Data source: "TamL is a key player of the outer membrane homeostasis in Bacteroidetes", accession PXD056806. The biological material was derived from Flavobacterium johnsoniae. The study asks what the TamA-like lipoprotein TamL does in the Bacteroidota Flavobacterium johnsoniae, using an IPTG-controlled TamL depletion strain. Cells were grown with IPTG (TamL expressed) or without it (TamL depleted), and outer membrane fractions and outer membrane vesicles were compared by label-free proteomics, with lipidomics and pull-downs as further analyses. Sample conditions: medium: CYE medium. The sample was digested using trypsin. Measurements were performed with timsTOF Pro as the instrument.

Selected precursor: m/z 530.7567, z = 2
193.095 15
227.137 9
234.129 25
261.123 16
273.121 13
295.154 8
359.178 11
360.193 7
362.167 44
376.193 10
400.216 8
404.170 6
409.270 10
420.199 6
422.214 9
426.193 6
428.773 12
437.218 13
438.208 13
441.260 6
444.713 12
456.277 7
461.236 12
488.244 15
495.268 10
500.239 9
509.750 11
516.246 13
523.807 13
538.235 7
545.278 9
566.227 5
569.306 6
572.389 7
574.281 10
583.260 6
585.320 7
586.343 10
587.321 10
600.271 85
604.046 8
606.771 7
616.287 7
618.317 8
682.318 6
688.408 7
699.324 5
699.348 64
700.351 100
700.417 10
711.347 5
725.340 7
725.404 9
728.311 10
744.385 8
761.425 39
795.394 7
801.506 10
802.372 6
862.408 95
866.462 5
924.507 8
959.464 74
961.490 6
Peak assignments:
m/z 437.218: y3
m/z 600.271: y4
m/z 699.348: y5
m/z 862.408: y6
m/z 959.464: y7
m/z 362.167: b3
m/z 461.236: b4
m/z 273.121: y2-NH3
m/z 583.260: y4-NH3
m/z 682.318: y5-NH3
m/z 261.123: int PY
m/z 360.193: int PYV
ID: TPYVYFDR, probability 0.99
Modified residues: none
Monoisotopic mass: 1059.5025 Da
Precursor error: -3.5 ppm
Intensity explained: 42%
Organism: Flavobacterium johnsoniae
Residues the ladder does not order: F6-R8